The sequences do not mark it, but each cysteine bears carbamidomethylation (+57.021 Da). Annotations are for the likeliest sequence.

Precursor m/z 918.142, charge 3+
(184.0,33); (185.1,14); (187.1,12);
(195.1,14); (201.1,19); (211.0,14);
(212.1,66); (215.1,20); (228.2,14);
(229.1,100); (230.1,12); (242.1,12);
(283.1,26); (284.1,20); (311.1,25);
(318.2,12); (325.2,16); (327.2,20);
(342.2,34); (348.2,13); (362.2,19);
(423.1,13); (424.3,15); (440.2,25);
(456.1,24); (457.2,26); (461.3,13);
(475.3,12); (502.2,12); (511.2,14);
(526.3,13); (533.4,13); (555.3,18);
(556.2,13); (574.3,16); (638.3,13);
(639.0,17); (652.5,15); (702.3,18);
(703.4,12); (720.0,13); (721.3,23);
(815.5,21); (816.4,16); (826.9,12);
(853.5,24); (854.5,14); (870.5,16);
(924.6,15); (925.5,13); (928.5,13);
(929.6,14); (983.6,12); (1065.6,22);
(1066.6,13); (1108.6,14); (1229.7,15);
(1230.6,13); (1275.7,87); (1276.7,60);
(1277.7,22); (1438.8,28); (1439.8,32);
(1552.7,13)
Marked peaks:
y2+ 212.1
y3+ 327.2
y4+ 456.1
y5+ 555.3
y6+ 702.3
y7+ 815.5
y8+ 928.5
y9+ 1065.6
y9++ 533.4
y11+ 1275.7
y11++ 638.3
y12+ 1438.8
y12++ 720.0
y14++ 826.9
y15++ 870.5
b2+ 229.1
b3+ 342.2
b4+ 457.2
y2-NH3+ 195.1
b2-H2O+ 211.0
b3-NH3+ 325.2
b4-NH3+ 440.2
a2+ 201.1
y9+ iso1 1066.6
y11+ iso1 1276.7
y12+ iso1 1439.8
Proposed peptide: NNIDVFYFSTLYPLHILFVEDGK(+8) - confident, 99%
Modifications: a heavy SILAC label on K23 | Formula: C126[13C]6H190N26[15N]2O36 | Calculated mass: 2751.4040 Da | Explained intensity: 55% | Backbone bonds with an ion: 15 of 22 | Protein's organism: Homo sapiens

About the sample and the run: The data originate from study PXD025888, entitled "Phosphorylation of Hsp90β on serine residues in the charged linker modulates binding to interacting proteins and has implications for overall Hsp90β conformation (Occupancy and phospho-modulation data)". Organism(s): Homo sapiens. These spectra were measured on Orbitrap Fusion. Fragment m/z values are accurate only to about 0.5.